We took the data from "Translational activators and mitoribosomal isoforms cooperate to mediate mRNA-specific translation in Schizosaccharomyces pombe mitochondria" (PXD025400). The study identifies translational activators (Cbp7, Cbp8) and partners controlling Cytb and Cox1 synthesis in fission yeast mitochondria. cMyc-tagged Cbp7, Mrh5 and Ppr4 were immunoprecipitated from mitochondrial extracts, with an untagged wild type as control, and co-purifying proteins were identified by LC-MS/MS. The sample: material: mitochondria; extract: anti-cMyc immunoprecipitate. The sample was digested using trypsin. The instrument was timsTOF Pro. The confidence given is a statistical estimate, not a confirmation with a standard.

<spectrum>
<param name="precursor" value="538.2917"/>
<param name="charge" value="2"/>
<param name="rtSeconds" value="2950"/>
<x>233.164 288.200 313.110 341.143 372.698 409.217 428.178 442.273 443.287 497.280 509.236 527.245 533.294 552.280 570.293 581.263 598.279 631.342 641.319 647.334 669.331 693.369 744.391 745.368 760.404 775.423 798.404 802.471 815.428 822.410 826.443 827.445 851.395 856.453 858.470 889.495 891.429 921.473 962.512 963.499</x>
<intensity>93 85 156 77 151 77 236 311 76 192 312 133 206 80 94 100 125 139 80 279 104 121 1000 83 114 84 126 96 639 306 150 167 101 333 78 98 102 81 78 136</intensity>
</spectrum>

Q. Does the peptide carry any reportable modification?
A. Nope.

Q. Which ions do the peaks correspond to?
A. [(533.294, "y5+"), (647.334, "y6+ +N"), (744.391, "y7+ +P"), (372.698, "y7++"), (815.428, "y8+ +A"), (798.404, "y8-NH3+"), (233.164, "a2+"), (428.178, "internal-PNES"), (527.245, "internal-PNESV")]

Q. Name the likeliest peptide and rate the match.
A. LFAPNESVAK
How sure: 0.99

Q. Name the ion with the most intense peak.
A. At m/z 744.391 the ion is y7+, which denotes the last 7 residues (PNESVAK), charge 1+.

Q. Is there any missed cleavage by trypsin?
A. Zero.

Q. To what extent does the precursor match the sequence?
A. Taking 538.2928 as the calculated m/z, the error equals -2.0 ppm.